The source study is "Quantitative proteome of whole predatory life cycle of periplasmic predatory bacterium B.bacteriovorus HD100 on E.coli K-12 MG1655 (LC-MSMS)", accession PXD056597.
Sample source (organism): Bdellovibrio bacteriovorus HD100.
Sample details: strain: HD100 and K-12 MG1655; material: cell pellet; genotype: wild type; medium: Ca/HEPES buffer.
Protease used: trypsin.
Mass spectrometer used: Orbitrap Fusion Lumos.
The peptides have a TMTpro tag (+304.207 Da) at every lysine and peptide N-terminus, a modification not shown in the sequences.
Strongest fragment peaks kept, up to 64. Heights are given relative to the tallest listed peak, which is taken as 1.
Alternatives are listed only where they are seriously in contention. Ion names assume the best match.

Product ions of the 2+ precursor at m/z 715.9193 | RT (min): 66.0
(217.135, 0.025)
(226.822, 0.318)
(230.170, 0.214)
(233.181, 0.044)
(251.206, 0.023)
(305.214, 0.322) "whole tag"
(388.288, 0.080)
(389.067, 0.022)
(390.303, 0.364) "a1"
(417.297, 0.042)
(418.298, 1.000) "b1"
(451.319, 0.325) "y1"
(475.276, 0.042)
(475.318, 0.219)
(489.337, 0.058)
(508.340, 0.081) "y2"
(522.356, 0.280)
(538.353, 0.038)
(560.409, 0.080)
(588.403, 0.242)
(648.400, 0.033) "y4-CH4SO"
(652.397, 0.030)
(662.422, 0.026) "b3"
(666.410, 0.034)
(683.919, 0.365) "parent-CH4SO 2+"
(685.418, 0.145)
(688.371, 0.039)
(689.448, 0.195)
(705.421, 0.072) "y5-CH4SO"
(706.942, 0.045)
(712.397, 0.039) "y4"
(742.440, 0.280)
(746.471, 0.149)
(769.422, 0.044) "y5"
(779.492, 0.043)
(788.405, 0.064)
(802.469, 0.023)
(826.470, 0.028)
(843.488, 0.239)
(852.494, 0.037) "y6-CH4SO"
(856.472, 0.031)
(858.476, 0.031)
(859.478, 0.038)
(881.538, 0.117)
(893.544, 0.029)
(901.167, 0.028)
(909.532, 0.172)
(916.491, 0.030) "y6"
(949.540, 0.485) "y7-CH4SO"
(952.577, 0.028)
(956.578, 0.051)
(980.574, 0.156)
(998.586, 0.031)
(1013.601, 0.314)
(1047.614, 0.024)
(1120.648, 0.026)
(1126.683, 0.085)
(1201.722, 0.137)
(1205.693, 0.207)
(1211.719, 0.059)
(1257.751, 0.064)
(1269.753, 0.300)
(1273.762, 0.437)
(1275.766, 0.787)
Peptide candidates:
* LPFGGM(ox)GK (99%)
Modified residues: oxidation on M6
Chemical formula: C53[13C]14H109N11[15N]4O16S
Calculated monoisotopic mass: 1429.8249 Da
Error: -0.6 ppm
Matched intensity: 34%
Cleavages seen: 6 of 7
Protein match: Succinylglutamic semialdehyde dehydrogenase (astD, Q6MRF6)
Protein positions: 456-463
Taxon: Bdellovibrio bacteriovorus
Neutral mass: 1429.824 Da
Order not fixed by the main ion series: G5-M6
Probably co-isolated: LGLTGYAK (2+), giving 475.318 -> b2 | 522.356 -> y2 | 588.403 -> b3 | 685.418 -> y3 | 689.448 -> b4 | 742.440 -> y4 | 746.471 -> b5 | 843.488 -> y5 | 909.532 -> b6 | 956.578 -> y6 | 980.574 -> b7 | 1013.601 -> y7